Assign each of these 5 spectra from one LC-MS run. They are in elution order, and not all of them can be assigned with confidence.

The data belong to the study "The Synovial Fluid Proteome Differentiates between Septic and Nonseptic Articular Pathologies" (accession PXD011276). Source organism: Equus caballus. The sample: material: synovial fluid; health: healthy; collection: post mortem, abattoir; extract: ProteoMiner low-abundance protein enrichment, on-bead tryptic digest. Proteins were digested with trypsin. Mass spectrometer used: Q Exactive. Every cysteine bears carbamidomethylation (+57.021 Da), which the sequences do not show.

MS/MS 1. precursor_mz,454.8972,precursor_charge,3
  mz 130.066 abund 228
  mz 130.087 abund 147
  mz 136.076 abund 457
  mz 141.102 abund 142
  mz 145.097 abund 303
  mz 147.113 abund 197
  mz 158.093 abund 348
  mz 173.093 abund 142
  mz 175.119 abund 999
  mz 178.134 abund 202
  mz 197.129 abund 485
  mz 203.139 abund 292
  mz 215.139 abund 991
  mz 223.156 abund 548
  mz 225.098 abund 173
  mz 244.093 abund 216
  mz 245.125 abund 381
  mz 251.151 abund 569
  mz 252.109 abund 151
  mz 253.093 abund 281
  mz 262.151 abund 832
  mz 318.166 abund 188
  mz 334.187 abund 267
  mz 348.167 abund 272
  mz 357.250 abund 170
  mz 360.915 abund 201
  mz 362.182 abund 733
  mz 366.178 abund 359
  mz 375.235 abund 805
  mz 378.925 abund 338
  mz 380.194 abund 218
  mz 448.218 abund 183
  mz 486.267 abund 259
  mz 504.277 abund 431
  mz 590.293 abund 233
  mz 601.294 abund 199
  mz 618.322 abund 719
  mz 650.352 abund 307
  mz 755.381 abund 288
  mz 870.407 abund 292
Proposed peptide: ELHLDHNQ(+0.98)ISR, probability 95%
Labelled peaks: y1-NH3 158.093, y1 175.119, a2 215.139, LH-CO internal 223.156, DH-CO internal 225.098, NQ(+0.98) internal 244.093, y2-NH3 245.125, LH internal 251.151, HN internal 252.109, DH internal 253.093, y2 262.151, b3-H2O 362.182, HLD internal 366.178, y3 375.235, b3 380.194, y4-H2O 486.267, y4 504.277, b5-H2O 590.293, y5-NH3 601.294, y5 618.322, y6 755.381, y7 870.407

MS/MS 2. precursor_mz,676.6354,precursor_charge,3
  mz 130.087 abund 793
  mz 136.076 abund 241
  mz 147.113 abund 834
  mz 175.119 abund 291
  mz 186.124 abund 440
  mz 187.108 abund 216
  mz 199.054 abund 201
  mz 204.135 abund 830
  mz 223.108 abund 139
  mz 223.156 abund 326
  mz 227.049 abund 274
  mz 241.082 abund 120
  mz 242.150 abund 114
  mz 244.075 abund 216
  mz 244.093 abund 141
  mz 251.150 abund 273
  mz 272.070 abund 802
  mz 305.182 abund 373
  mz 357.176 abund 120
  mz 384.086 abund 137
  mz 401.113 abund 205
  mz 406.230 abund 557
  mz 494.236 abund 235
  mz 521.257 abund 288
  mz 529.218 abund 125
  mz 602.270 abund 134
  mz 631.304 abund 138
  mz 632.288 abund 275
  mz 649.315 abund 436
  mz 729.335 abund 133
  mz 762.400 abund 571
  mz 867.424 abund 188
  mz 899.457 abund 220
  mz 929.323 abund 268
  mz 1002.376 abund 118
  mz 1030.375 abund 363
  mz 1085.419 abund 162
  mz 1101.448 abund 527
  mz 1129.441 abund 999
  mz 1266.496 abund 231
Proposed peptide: CQ(-17.03)EPCRDTVHIQDTTGK, probability 75%
Labelled peaks: y1-NH3 130.087, y1 147.113, y2-H2O 186.124, y2-NH3 187.108, y2 204.135, HI-CO internal 223.156, Q(-17.03)E internal 241.082, IQ internal 242.150, a2 244.075, QD internal 244.093, HI internal 251.150, b2 272.070, y3 305.182, IQD internal 357.176, b3-NH3 384.086, b3 401.113, y4 406.230, HIQD internal 494.236, y5 521.257, PCRD internal 529.218, y6-H2O 631.304, y6-NH3 632.288, y6 649.315, PCRDTV internal 729.335, y7 762.400, y8 899.457, b7 929.323, a8 1002.376, b8 1030.375, a9 1101.448, b9 1129.441, b10 1266.496

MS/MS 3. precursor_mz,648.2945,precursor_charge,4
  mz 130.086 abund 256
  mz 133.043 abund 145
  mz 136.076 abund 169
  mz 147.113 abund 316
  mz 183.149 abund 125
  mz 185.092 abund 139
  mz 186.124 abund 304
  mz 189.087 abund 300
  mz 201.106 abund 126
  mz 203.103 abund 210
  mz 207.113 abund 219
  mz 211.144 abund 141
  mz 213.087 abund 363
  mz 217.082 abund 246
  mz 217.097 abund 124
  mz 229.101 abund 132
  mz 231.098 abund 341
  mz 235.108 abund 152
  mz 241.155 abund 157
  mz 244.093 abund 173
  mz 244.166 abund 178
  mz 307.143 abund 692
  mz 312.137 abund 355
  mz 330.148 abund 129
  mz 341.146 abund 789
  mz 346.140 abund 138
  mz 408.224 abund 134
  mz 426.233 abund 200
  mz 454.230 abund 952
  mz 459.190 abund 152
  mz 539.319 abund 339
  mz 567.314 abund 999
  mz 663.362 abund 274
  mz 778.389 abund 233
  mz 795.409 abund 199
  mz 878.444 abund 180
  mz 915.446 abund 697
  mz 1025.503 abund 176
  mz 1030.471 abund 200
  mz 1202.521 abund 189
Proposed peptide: LPDQLPMTEFSEGDN(+0.98)HDRTVCK, probability 98%
Labelled peaks: y1-NH3 130.086, immonium C(cam) 133.043, y1 147.113, a2 183.149, PD-CO internal 185.092, SE-CO internal 189.087, PM-CO internal 201.106, TE-CO internal 203.103, FS-CO internal 207.113, b2 211.144, PD internal 213.087, SE internal 217.082, FS-H2O internal 217.097, PM internal 229.101, TE internal 231.098, FS internal 235.108, DQ internal 244.093, y2 307.143, PMT-H2O internal 312.137, PMT internal 330.148, PDQ internal 341.146, a4 426.233, b4 454.230, PMTE internal 459.190, a5 539.319, b5 567.314, y5 663.362, y6 778.389, b7 795.409, b8-H2O 878.444, y7 915.446, b9 1025.503, y8 1030.471, y10 1202.521

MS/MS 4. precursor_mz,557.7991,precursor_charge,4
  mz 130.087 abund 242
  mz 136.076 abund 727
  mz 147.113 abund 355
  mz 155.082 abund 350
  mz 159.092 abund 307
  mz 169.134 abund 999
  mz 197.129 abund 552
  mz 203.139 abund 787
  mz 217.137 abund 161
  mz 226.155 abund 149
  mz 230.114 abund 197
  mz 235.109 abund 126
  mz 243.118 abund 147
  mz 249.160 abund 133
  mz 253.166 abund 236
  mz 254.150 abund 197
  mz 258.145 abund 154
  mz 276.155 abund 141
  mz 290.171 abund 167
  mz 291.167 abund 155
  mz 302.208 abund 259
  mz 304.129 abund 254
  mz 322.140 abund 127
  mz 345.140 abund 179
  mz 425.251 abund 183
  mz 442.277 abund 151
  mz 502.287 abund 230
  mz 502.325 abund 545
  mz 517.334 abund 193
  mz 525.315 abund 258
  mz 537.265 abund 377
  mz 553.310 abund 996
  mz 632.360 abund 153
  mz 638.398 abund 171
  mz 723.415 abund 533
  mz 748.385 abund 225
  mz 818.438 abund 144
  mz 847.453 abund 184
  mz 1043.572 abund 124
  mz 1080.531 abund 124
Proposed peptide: (+26.02)-LREQLGPVTQDFWDKLEK, probability 85%
Labelled peaks: y1-NH3 130.087, y1 147.113, immonium W 159.092, GPV internal 254.150, y2-H2O 258.145, y2 276.155, TQD internal 345.140, b3 425.251, b9-NH3^2 502.287, y4 517.334, a4 525.315, b4 553.310, y5 632.360, b6 723.415, y6 818.438, y8 1080.531

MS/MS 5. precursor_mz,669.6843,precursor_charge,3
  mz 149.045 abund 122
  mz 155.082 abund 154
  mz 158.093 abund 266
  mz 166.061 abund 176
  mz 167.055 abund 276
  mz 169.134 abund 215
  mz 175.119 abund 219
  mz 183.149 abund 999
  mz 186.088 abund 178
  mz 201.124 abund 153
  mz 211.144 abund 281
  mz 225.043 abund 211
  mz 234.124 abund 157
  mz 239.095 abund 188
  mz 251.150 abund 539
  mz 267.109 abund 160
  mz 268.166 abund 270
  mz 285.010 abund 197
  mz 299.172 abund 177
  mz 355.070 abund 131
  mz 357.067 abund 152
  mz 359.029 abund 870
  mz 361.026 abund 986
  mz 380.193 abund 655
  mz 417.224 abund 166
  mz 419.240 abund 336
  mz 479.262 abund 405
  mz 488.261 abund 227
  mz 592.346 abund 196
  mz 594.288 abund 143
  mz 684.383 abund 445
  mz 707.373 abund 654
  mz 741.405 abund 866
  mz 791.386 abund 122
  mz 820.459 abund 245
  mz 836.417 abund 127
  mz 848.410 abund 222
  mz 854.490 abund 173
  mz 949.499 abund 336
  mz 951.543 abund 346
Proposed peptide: IHEVLDLEPLGP(+15.99)VCPFR, probability 70%
Labelled peaks: y1-NH3 158.093, y1 175.119, b2 251.150, PLG internal 268.166, b3 380.193, y3 419.240, b4 479.262, b5 592.346, b6 707.373, y6 791.386, b7 820.459, y7 848.410, b8 949.499